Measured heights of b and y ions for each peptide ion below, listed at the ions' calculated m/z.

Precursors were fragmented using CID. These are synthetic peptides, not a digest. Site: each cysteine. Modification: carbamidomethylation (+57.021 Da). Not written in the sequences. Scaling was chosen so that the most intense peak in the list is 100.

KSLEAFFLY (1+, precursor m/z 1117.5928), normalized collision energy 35
458.261	5	b4
529.298	6	b5
589.302	1	y4
676.366	21	b6
789.382	3	y6
823.435	43	b7
936.519	100	b8

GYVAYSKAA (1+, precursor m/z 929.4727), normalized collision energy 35
289.187	2	y3
320.160	3	b3
376.219	6	y4
391.198	7	b4
539.282	8	y5
554.261	16	b5
610.320	8	y6
641.293	24	b6
709.388	3	y7
769.388	15	b7
840.425	100	b8

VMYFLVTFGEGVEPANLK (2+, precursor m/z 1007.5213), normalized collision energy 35
374.240	6	y3
394.180	1	b3
445.277	4	y4
507.267	6	y10++
541.248	3	b4
542.330	100	y5
631.325	2	y12++
654.332	15	b5
671.372	50	y6
680.859	2	y13++
737.401	10	y14++
753.400	19	b6
770.441	12	y7
810.935	3	y15++
827.462	52	y8
854.448	10	b7
892.467	10	y16++
956.505	19	y9
957.987	13	y17++
1013.526	9	y10
1058.538	8	b9
1160.595	26	y11
1187.581	29	b10
1244.602	19	b11
1261.642	32	y12
1343.670	53	b12
1360.711	12	y13
1472.713	81	b13
1473.795	34	y14
1569.766	2	b14
1640.803	7	b15
1754.846	8	b16
1867.930	5	b17

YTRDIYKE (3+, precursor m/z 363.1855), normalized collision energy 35
148.060	3	y1
220.113	3	y3++
265.118	5	b2
268.627	19	b4++
276.155	6	y2
325.169	7	b5++
412.219	40	y6++
421.219	3	b3
439.219	40	y3
462.743	100	y7++
470.748	2	b7++
536.246	11	b4
552.303	5	y4
649.330	4	b5
812.394	2	b6

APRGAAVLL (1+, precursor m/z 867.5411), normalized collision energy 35
325.198	16	b3
382.220	3	b4
453.257	7	b5
524.294	12	b6
623.362	24	b7
699.451	100	y7
736.446	66	b8
796.504	5	y8